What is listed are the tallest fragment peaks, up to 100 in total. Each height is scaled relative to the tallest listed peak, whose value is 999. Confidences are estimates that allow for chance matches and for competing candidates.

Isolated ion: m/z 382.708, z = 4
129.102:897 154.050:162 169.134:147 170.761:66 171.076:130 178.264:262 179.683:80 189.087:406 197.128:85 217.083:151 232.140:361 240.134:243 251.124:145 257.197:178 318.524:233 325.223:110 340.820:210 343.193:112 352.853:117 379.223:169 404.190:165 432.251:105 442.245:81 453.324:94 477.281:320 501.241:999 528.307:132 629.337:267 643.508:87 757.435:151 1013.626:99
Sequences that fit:
1. SEEKTPVKKPGDGR [99%]
Elemental formula: C64H110N20O23; Calculated monoisotopic mass: 1526.8053 Da; Matched intensity: 59%; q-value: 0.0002; Source protein: Double-stranded RNA-binding protein Staufen homolog 1 (Stau1, Q9Z108); Position in protein: 278-291; Protein's organism: Mus musculus
Assigned peaks:
169.134  internal-PV-CO
189.087  a2
197.128  internal-PV
217.083  b2
232.140  y2
251.124  y5++
257.197  internal-KK
318.524  y9+++
325.223  internal-PVK
343.193  b9+++
379.223  y7++
404.190  y4
477.281  y9++
501.241  y5
629.337  y6
757.435  y7

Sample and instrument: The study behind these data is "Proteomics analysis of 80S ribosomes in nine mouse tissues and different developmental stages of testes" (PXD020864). Organism(s): Mus musculus. Sample details: material: liver; time: adult; extract: 80S ribosome (monosome) proteins. Digestion was done with trypsin. MS2 spectra: HCD, acquired on Orbitrap Fusion Lumos.